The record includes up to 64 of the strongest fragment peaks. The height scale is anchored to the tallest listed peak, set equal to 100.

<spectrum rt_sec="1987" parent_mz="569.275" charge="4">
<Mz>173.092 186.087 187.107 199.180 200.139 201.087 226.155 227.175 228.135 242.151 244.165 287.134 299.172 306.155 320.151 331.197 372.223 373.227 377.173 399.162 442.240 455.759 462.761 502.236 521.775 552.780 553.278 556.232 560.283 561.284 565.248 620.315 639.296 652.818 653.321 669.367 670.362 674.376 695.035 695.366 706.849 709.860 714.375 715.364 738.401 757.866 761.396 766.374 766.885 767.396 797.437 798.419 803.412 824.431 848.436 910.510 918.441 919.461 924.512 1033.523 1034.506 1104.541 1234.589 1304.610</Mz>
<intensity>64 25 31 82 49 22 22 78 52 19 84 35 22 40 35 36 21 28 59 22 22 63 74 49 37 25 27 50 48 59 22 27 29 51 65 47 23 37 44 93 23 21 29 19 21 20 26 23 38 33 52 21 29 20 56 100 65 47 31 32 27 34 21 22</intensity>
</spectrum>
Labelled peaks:
- y2, 244.165
- y3, 331.197
- y5, 561.284
- y6, 674.376
- y7, 803.412
- y8, 918.441
- b6, 502.236
- b7, 639.296
- b7 2+, 320.151
- b8 2+, 377.173
- b11 2+, 565.248
- y2-H2O, 226.155
- b11-H2O 2+, 556.232
First choice: RGGSGSHNW[Dioxidation]GTVKDELTESPK
ID confidence: strong
Other contenders: none close
Mods: dioxidation on W9
Share of listed intensity explained: 23%
Bonds covered: 10 of 20
Protein: SERPINE1 mRNA-binding protein 1 (Serbp1, Q9CY58)
Position in protein: 216-236
Protein's organism: Mus musculus
Precursor neutral mass: 2273.071 Da
Order not shown by the fragments: R1-S6, W9-T11, V12-K13, T17-E18, P20-K21

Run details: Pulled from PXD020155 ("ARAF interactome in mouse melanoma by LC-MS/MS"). The sample derives from Mus musculus. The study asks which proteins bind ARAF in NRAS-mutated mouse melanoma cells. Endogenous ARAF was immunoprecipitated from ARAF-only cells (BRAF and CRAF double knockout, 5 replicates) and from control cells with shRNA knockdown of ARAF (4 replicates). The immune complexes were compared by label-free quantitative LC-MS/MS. Sample conditions: strain: NRAS-mutated mouse melanoma cells; material: cultured melanoma cells; medium: HAM F-12 with 10% fetal bovine serum; extract: anti-ARAF immunoprecipitation, on-bead tryptic digest. The proteins were cleaved with trypsin. Spectra from Q Exactive HF-X, fragmentation method HCD.